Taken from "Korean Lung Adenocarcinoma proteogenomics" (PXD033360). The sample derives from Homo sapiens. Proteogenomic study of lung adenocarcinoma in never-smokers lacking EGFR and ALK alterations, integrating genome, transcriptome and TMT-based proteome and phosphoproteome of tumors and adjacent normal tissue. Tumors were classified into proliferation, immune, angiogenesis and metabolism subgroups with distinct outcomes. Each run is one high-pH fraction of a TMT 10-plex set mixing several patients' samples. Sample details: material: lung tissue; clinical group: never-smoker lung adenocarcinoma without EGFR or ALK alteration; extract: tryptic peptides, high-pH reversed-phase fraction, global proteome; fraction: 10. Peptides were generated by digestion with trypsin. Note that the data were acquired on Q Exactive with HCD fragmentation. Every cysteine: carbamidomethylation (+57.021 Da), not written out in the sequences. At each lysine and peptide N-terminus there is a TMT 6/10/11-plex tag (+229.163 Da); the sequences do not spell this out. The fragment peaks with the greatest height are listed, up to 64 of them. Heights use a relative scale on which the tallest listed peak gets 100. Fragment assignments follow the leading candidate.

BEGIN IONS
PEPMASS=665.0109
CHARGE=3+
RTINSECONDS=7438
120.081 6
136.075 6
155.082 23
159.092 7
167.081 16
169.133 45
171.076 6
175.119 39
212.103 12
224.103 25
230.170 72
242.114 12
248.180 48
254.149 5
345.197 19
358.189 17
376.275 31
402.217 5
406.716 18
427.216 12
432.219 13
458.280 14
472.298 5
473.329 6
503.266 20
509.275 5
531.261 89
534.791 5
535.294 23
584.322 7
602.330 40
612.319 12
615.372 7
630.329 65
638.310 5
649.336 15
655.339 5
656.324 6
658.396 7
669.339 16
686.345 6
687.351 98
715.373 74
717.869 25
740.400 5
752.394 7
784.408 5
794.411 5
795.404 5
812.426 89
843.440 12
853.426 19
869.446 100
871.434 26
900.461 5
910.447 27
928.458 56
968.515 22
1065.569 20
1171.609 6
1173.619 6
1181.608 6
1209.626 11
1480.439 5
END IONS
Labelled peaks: 175.119 y1 +R, 432.219 y4 +AGE, 602.330 y6 +GL, 715.373 y7 +P(+15.99), 358.189 y7++, 812.426 y8 +P, 406.716 y8++, 869.446 y9 +G, 968.515 y10 +V, 1065.569 y11 +P, 1209.626 y13 +SG, 345.197 b1 +D, 402.217 b2 +G, 531.261 b3 +E, 630.329 b4 +V, 687.351 b5 +G, 784.408 b6 +P, 871.434 b7 +S, 928.458 b8 +G, 1181.608 b11 +PVG, 794.411 y8-H2O, 795.404 y8-NH3, 612.319 b4-H2O, 669.339 b5-H2O, 853.426 b7-H2O, 910.447 b8-H2O, 503.266 a3, 843.440 a7, 900.461 a8, 155.082 int. GP, 171.076 int. P(+15.99)G, 224.103 int. GPS-H2O, 242.114 int. GPS, 254.149 int. VGP, 509.275 int. PP(+15.99)GLAG, 230.170 whole tag
Interpretation: DGEVGPSGPVGPP(+15.99)GLAGER - 90%
Modifications: oxidation on P13 | Formula: C82[13C]4H138N23[15N]O30 | Calculated monoisotopic mass: 1992.0115 Da | Intensity explained: 76% | Protein: Collagen alpha-2(V) chain (COL5A2, P05997) | Species: Homo sapiens | Residues whose order the peaks leave open: G14-L15, A16-E18